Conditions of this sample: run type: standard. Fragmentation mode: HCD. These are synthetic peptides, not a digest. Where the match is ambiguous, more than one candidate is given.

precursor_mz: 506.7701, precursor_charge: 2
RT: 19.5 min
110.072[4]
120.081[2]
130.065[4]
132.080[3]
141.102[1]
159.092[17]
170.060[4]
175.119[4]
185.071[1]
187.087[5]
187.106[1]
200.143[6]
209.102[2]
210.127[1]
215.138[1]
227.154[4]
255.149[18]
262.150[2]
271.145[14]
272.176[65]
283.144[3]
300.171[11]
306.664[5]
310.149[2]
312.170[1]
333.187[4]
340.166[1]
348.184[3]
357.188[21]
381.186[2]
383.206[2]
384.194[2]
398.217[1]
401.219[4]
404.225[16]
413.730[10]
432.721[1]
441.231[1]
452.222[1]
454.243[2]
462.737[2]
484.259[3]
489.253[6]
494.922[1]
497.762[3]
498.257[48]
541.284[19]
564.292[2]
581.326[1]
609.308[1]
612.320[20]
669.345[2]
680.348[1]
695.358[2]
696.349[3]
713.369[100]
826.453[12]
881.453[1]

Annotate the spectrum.
immonium H 110.07
immonium W 159.09
y(1) 175.12
int. AH 209.10
int. IT 215.14
y(2) 262.15
y(5) 2+ 271.15
a(2) 272.18
b(2) 300.17
y(6) 2+ 306.66
int. TAH 310.15
y(3) 333.19
y(7)-H2O 2+ 348.18
y(7) 2+ 357.19
int. TAHA 381.19
b(3)-H2O 383.21
b(3) 401.22
y(4) 404.23
y(8) 2+ 413.73
b(4)-H2O 454.24
precursor-H2O 2+ 497.76
precursor-NH3 2+ 498.26
y(5) 541.28
b(5) 609.31
y(6) 612.32
b(6) 680.35
y(7)-H2O 695.36
y(7) 713.37
y(8) 826.45

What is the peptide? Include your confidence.
WITAHAASR
Confidence in the match: 99%